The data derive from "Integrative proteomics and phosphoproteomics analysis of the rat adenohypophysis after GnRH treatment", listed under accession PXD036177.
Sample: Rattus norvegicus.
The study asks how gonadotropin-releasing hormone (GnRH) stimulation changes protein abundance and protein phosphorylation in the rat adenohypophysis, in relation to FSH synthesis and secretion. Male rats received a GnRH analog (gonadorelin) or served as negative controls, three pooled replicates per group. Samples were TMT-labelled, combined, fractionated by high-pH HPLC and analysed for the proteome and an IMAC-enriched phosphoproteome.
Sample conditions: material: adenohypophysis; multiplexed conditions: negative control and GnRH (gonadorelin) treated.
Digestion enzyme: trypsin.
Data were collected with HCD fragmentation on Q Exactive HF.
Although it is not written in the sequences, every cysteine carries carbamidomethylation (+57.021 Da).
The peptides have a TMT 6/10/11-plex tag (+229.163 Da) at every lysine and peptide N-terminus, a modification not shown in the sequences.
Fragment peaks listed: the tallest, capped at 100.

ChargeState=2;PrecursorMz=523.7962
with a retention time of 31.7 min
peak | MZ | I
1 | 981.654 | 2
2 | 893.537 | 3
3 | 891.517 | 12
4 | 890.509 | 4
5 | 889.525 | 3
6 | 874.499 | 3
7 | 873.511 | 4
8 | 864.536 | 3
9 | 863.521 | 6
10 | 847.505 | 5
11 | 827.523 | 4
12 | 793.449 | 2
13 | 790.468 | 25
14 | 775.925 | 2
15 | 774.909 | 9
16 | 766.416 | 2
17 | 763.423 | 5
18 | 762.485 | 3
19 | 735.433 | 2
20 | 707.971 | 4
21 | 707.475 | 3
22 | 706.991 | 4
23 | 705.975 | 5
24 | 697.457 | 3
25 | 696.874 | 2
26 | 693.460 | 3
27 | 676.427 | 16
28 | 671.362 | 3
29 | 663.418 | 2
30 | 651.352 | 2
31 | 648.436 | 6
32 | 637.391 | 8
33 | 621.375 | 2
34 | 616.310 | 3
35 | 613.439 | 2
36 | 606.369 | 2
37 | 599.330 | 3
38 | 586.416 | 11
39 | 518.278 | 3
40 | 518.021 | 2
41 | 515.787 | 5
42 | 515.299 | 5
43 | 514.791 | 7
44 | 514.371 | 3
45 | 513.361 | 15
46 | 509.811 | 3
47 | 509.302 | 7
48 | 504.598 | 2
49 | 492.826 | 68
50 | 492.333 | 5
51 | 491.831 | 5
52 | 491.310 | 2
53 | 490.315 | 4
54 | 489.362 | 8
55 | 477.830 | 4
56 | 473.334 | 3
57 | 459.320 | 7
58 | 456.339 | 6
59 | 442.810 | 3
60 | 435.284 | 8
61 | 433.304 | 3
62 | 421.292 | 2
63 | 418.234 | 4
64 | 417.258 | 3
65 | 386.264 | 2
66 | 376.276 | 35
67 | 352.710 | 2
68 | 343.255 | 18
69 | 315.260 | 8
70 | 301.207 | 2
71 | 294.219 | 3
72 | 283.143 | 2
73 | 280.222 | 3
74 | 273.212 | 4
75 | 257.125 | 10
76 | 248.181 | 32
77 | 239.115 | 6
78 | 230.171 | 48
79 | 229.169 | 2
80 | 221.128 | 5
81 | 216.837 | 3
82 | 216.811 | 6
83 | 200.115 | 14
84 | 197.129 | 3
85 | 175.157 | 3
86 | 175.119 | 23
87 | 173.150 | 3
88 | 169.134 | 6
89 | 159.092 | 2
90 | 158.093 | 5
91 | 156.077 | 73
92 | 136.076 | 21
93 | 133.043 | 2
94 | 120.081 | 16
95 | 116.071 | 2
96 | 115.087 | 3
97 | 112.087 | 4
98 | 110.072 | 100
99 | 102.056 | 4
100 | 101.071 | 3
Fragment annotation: 156.08 = y1, 257.13 = y2, 343.26 = b1, 456.34 = b2, 513.36 = b3, 676.43 = b4, 790.47 = b5, 891.52 = b6, 239.12 = y2-H2O, 873.51 = b6-H2O, 315.26 = a1, 863.52 = a6, 514.79 = parent-H2O(2+), 110.07 = imm(H), 136.08 = imm(Y), 230.17 = cleaved tag
Putative peptide: LLGYNTH
Posterior probability: 98%
Chemical formula: C45[13C]4H76N11[15N]O13 | Precursor error: +1.8 ppm | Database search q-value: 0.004 | Protein match: Neurolysin, mitochondrial (Nln, P42676) | Species: Rattus norvegicus | Measured neutral mass: 1045.578 Da | Specificity: one end was not made by the enzyme